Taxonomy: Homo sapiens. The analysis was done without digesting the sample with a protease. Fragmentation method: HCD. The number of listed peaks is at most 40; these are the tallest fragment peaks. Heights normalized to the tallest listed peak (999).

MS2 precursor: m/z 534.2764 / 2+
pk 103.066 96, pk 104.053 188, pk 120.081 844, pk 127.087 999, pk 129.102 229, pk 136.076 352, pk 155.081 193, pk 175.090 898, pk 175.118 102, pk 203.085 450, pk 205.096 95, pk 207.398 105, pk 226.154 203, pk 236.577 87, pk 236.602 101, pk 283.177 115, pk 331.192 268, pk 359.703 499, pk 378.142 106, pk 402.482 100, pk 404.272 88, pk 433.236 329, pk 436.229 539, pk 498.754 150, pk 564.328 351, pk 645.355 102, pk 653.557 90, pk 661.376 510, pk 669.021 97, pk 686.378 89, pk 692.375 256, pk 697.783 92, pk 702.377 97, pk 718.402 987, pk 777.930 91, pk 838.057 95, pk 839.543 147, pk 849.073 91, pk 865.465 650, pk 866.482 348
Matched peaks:
  175.118 y1
  436.229 y4
  564.328 y5
  661.376 y6
  331.192 y6^2
  718.402 y7
  359.703 y7^2
  865.465 y8
  433.236 y8^2
  498.754 y9^2
  203.085 b2
  175.090 a2
  127.087 int(GP-28)
  155.081 int(GP)
  205.096 int(FG)
  226.154 int(PK)
  283.177 int(GPK)
  104.053 Imm-M
  120.081 Imm-F
Potential peptides:
1) AMFGPKGFGR: 99%
Modified residues: none
Theoretical neutral mass: 1066.5382 Da
Explained intensity: 75%
Bond coverage: 7 of 9
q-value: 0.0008
Taxon: Homo sapiens
Observed mass: 1066.538 Da
Order not shown by the fragments: G7-G9